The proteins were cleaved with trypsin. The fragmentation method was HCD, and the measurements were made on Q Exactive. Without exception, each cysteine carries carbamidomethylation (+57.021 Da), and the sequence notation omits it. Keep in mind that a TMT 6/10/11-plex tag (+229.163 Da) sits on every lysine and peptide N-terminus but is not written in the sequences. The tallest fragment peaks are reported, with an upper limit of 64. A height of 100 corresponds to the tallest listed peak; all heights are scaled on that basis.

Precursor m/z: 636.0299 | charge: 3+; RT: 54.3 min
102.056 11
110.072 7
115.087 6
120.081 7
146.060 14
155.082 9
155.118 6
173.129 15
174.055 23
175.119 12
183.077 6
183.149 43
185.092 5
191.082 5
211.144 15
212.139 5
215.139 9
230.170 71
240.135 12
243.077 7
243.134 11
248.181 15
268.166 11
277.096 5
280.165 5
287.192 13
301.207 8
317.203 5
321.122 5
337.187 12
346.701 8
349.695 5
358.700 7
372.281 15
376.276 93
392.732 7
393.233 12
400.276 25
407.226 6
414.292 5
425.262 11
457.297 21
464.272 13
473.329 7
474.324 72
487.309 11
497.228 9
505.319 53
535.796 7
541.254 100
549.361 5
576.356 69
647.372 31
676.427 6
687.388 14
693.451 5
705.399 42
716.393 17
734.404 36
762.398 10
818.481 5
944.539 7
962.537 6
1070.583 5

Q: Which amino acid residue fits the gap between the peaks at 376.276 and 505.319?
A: A residue mass of 129.043, that of glutamate (E), matches the observed gap of 129.043.

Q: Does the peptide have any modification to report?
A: The answer is yes: oxidation to kynurenine on W4.

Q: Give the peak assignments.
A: 376.276 -> y1 | 505.319 -> y2 | 576.356 -> y3 | 705.399 -> y4 | 818.481 -> y5 | 962.537 -> y7 | 287.192 -> b1 | 400.276 -> b2 | 457.297 -> b3 | 647.372 -> b4 | 734.404 -> b5 | 944.539 -> b7 | 487.309 -> y2-H2O | 280.165 -> y3-NH3^2 | 687.388 -> y4-H2O | 716.393 -> b5-H2O | 1070.583 -> b9-H2O | 372.281 -> a2 | 183.149 -> internal PL-CO | 185.092 -> internal SP | 211.144 -> internal PL | 215.139 -> internal LE-CO | 243.134 -> internal LE | 268.166 -> internal PLG | 102.056 -> E immonium | 230.170 -> whole tag

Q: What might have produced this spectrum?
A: GIGW(+3.99)SPLGSLEAEK, probability 0.90

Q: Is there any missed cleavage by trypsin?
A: No.

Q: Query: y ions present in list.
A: y1, y2, y3, y4, y5 and y7.

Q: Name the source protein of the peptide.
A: Nebulin (Neb, A0A571BF58), residues 2416 to 2429.